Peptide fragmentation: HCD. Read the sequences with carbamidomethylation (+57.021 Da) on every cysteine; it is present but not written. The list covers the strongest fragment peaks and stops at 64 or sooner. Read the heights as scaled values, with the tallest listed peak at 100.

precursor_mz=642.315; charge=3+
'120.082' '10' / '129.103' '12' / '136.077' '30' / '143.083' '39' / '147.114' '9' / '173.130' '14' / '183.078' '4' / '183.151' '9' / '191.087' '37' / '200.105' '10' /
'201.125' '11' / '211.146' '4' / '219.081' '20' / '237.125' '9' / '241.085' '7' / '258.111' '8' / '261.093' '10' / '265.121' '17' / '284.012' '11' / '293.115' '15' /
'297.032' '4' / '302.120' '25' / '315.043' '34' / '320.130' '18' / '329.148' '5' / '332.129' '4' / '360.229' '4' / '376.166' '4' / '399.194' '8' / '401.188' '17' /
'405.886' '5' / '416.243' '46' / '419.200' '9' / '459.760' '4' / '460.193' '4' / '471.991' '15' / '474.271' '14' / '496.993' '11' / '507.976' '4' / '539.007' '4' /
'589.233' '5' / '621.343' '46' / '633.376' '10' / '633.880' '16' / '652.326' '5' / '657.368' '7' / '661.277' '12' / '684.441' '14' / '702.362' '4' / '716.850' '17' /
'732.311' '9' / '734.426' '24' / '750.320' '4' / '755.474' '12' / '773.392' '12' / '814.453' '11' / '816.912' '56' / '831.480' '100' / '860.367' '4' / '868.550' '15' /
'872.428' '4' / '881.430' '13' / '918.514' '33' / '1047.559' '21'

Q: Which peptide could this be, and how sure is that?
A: SMTVMEAQESPLFNNVK (0.99)

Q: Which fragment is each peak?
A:
m/z 120.08: imm. F
m/z 129.10: y1-H2O
m/z 147.11: y1
m/z 173.13: int(TV-CO)
m/z 183.15: int(PL-CO)
m/z 191.09: a2
m/z 200.11: int(AQ)
m/z 201.13: int(TV)
m/z 211.15: int(PL)
m/z 219.08: b2
m/z 258.11: int(QE)
m/z 261.09: int(ME)
m/z 302.12: b3-H2O
m/z 320.13: b3
m/z 329.15: int(EAQ)
m/z 332.13: int(MEA)
m/z 360.23: y3
m/z 376.17: int(FNN)
m/z 401.19: b4-H2O
m/z 416.24: y7++
m/z 419.20: b4
m/z 459.76: y8++
m/z 460.19: int(MEAQ)
m/z 474.27: y4
m/z 621.34: y5
m/z 661.28: b6-H2O
m/z 732.31: b7-H2O
m/z 734.43: y6
m/z 750.32: b7
m/z 814.45: y7-NH3
m/z 831.48: y7
m/z 860.37: b8-H2O
m/z 918.51: y8
m/z 1047.56: y9

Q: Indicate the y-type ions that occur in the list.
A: y1, y3, y4, y5, y6, y7, y8 and y9.

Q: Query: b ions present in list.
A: b2, b3, b4 and b7.

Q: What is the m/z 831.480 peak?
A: For m/z 831.480, the assignment is y7: the last 7 residues (PLFNNVK), charge 1+.

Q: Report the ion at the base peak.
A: m/z 831.480 represents y7, namely the last 7 residues (PLFNNVK), charge 1+.